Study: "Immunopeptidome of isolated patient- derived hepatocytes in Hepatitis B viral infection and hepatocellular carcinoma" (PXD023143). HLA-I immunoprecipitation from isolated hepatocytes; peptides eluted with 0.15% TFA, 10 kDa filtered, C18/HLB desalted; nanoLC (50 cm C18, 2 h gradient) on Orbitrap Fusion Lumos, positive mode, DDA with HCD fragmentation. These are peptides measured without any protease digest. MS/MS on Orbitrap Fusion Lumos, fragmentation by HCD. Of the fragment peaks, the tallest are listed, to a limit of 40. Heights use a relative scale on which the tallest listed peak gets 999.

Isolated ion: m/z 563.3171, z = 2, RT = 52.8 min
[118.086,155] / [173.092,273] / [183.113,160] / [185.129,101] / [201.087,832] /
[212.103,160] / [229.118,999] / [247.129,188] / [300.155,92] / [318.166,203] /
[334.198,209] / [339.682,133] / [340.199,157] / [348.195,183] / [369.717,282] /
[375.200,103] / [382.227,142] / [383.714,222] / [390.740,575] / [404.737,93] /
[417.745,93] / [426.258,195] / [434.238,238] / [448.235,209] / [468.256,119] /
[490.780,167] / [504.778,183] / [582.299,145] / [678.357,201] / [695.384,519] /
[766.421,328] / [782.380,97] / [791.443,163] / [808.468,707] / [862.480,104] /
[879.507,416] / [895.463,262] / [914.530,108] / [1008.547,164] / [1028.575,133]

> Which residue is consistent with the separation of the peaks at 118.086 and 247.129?
Spacing 129.043 -> glutamate (E), residue mass 129.043.

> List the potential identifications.
PNKQNLIAEV [99%]

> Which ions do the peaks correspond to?
229.118 → y2-H2O
201.087 → int AE
808.468 → b7
695.384 → b6
879.507 → b8
173.092 → int AE-CO
318.166 → y3
678.357 → b6-NH3
247.129 → y2
504.778 → b9^2
348.195 → b6^2
1008.547 → b9
791.443 → b7-NH3
212.103 → b2
340.199 → b3
118.086 → y1
582.299 → b5
339.682 → b6-NH3^2
1028.575 → y9
468.256 → b4
914.530 → y8
862.480 → b8-NH3
185.129 → int IA
404.737 → b7^2
300.155 → y3-H2O

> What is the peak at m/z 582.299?
The m/z 582.299 peak is b5, meaning the first 5 residues (PNKQN), charge 1+.

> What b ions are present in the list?
b2, b3, b4, b5, b6, b7, b8 and b9.

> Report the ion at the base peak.
It is y2-H2O at m/z 229.118: the last 2 residues (EV), charge 1+ after loss of water.

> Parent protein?
Carbamoyl-phosphate synthase [ammonia], mitochondrial (CPS1, P31327), residues 195 to 204.